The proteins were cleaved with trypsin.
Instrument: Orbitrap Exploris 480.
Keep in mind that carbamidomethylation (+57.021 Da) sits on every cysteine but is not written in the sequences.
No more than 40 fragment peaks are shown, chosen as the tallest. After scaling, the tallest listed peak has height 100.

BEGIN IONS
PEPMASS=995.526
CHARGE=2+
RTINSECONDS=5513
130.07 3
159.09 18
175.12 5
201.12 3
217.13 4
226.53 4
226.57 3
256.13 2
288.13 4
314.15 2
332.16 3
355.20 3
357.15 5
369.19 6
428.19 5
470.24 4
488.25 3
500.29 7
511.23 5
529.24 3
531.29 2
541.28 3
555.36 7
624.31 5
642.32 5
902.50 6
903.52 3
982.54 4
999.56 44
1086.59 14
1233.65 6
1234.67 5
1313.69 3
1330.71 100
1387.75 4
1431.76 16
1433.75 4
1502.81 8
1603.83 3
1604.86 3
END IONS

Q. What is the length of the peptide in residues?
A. Length: 18 residues.

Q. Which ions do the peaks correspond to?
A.
mz,ion
175.12,y1 +R
555.36,y5
902.50,y8 +PSY
999.56,y9 +P
500.29,y9^2
1086.59,y10 +S
1233.65,y11 +F
1330.71,y12 +P
1431.76,y13 +T
1502.81,y14 +A
1603.83,y15 +T
201.12,b2 +LS
488.25,b4 +WT
982.54,y9-17
1313.69,y12-17
369.19,b3-18
470.24,b4-18
541.28,b5-18
642.32,b6-18
288.13,int(WT)
314.15,int(PFS-18)
332.16,int(PFS)
159.09,Imm-W

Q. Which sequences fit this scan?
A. LSWTATPFSPPSYPLAVR
How sure: secure

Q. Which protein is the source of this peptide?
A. DUF1793-domain-containing protein (DAEQUDRAFT_753797, A0A165U2Q4, Daedalea quercina), residues 19 to 36 (not unique: other genes encoding it, 2).

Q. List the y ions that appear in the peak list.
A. y1, y5, y8, y9, y10, y11, y12, y13, y14 and y15.